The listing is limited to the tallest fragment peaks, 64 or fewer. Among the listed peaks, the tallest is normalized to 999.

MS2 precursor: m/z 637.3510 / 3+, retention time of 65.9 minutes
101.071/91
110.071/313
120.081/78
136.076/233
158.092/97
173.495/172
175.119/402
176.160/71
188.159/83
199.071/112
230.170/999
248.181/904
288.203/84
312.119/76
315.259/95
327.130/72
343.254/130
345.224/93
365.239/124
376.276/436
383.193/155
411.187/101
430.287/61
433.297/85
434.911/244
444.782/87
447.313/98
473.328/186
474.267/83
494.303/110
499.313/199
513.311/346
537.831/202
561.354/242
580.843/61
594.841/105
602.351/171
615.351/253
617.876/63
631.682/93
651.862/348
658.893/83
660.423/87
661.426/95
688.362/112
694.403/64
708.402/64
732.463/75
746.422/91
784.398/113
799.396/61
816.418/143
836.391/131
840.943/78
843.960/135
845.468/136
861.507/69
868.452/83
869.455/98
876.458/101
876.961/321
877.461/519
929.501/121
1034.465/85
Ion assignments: 230.170 is intact tag, 175.119 is y1, 537.831 is b6 2+, 602.351 is b7 2+, 836.391 is y7, 343.254 is b1, 784.398 is y12 2+, 158.092 is y1-NH3, 315.259 is a1, 631.682 is parent-NH3 3+, 658.893 is b8 2+, 430.287 is b2
Peptide call: [TMT6plex]-LSTAK[TMT6plex]DELTC[Carbamidomethyl]SAR (firm)
Mass error: -1.7 ppm; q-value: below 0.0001; Order not fixed by the main ion series: T3-D6, T9-A12

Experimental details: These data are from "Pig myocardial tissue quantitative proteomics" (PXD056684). The analysed material came from Sus scrofa domesticus. Experimental condition: strain: Large White; material: myocardial tissue. For digestion, trypsin was used. Peptides were fragmented with HCD and the spectra were recorded on Orbitrap Fusion.